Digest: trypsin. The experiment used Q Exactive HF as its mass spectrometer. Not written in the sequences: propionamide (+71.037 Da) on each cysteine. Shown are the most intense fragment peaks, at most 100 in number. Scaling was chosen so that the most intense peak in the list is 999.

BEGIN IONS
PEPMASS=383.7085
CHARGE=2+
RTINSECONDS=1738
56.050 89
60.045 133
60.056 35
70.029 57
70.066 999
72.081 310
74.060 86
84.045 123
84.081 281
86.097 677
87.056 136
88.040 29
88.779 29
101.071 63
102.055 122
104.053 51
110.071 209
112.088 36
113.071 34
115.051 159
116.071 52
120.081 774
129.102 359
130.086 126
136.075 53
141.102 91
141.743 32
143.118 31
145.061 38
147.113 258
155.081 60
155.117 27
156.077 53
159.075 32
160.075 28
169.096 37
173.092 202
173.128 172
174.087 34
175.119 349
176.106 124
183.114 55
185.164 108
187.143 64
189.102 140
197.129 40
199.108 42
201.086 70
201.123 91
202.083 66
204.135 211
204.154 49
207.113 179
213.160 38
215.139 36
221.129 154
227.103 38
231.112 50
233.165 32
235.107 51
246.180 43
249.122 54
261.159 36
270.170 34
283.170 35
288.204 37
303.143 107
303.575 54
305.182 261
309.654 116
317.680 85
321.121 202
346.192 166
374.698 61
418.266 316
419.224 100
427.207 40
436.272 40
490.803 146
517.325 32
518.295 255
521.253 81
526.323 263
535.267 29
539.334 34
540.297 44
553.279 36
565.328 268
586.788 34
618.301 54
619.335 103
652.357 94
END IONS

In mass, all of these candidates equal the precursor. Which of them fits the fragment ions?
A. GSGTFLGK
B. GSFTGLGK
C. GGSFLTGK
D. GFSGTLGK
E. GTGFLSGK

Answer: C
b and y ions matched in the spectrum: 6 for A, 3 for B, 9 for C, 3 for D and 3 for E.

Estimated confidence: almost certain, 99%
Fragment matches:
60.045	immonium S
74.060	immonium T
84.081	immonium K-NH3
86.097	immonium L/I
87.056	a2
115.051	b2
120.081	immonium F
129.102	y1-H2O
130.086	y1-NH3
147.113	y1
174.087	a3
201.123	y4-NH3++
202.083	b3
204.135	y2
283.170	y5++
305.182	y3
317.680	y6-H2O++
346.192	y7-H2O++
374.698	p-H2O++
418.266	y4
565.328	y5
652.357	y6